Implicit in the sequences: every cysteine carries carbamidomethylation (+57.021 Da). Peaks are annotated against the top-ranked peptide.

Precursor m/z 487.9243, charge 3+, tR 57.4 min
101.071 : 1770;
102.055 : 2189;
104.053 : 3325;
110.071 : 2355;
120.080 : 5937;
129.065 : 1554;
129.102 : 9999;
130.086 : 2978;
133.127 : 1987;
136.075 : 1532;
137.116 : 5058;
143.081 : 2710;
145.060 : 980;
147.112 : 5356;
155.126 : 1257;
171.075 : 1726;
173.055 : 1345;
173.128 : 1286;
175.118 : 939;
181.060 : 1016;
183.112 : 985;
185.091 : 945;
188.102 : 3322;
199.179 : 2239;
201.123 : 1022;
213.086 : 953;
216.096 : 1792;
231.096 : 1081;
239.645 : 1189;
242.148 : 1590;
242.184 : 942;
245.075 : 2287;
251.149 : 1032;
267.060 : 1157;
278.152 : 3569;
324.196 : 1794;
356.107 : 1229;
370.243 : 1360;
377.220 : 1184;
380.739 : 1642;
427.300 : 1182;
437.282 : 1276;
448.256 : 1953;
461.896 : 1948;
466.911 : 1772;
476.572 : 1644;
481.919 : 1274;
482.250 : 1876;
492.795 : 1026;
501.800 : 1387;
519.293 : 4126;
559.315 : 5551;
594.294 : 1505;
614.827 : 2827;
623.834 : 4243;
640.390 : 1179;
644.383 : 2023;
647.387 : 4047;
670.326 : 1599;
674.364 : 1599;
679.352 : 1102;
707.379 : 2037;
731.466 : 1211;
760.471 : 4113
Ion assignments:
147.112 → y1+ +K
278.152 → y2+ +M
377.220 → y3+ +V
448.256 → y4+ +A
519.293 → y5+ +A
647.387 → y6+ +K
324.196 → y6++
760.471 → y7+ +L
380.739 → y7++
437.282 → y8++ +I
501.800 → y9++ +E
559.315 → y10++ +D
623.834 → y11++ +E
674.364 → y12++ +T
216.096 → b2+ +NT
129.102 → y1-H2O+
130.086 → y1-NH3+
492.795 → y9-H2O++
614.827 → y11-H2O++
188.102 → a2+
481.919 → prec-H2O+++
482.250 → prec-NH3+++
143.081 → internal-AA
213.086 → internal-TE-H2O
231.096 → internal-TE
242.148 → internal-AAV
242.184 → internal-LK
245.075 → internal-ED
370.243 → internal-KAAV
102.055 → immonium E
104.053 → immonium M
Possible identities:
- NTEDEILKAAVMK - 99%
PTMs: none
Formula: C62H108N16O22S
Precursor mass error: -2.3 ppm
Species: Homo sapiens
Neutral mass: 1460.751 Da
Order taken from the database: none

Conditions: The analysed material came from Homo sapiens. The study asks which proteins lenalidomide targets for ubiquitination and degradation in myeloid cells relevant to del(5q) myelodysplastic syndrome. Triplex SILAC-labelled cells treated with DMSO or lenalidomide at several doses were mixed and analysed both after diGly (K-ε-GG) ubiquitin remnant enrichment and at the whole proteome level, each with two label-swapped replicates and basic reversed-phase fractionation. Sample details: extract: whole proteome; method: triplex SILAC (light/medium/heavy), basic reversed-phase fractionation, Q Exactive; silac mix: light lenalidomide 1 uM, medium lenalidomide 10 uM, heavy DMSO; fraction: 22. Protease for the digest: trypsin. Fragmentation: HCD.